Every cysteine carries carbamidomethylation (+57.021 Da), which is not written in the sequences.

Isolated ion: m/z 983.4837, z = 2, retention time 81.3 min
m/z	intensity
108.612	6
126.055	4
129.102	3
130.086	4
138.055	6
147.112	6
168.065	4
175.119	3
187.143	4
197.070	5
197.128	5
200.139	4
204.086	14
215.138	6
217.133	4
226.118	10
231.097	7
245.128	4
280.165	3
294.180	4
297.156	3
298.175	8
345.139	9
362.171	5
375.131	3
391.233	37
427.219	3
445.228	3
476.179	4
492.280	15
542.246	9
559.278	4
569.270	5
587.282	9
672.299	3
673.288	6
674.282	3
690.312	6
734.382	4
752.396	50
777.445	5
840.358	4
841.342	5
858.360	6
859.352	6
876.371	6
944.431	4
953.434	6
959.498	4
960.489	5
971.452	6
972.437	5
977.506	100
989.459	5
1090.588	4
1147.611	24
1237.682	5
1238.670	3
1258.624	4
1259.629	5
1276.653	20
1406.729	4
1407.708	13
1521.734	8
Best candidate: LTTENMQ[Deamidated]GIPQPYTPFK (confident, 99%)
PTMs: deamidation on Q7
Chemical formula: C89H136N20O28S
Precursor mass error: -1.3 ppm
Observed mass: 1964.953 Da
Order taken from the database: L1-T2, T3-E4, N5-M6, P10-Q11, P12-Y13
Ion assignments: y1-H2O 129.102, y1-NH3 130.086, y1 147.112, a2 187.143, b2-H2O 197.128, b2 215.138, PF-CO internal 217.133, PQ internal 226.118, TE internal 231.097, PF internal 245.128, y2 294.180, b3-H2O 298.175, TEN internal 345.139, PYT internal 362.171, ENM internal 375.131, y3 391.233, b4-H2O 427.219, b4 445.228, TENM internal 476.179, y4 492.280, b5-NH3 542.246, PQPYT internal 587.282, b6-H2O 672.299, b6-NH3 673.288, b6 690.312, y6-H2O 734.382, y6 752.396, b8-H2O 858.360, b8-NH3 859.352, b8 876.371, y8-H2O 959.498, b9-H2O 971.452, b9-NH3 972.437, y8 977.506, b9 989.459, y9 1090.588, y10 1147.611, y11-NH3 1259.629, y11 1276.653, y13 1521.734

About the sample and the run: Organism: Marchantia polymorpha. Experimental condition: run type: fraction series; material: thallus with rhizoids; pooled conditions: Tak-1, Tak-2, Mpfer-1, Mpmri-1; extract: strong cation exchange fractionation; fraction: SCX fraction 5. Digestion of the proteins employed trypsin. MS/MS on Q Exactive Plus, fragmentation by HCD.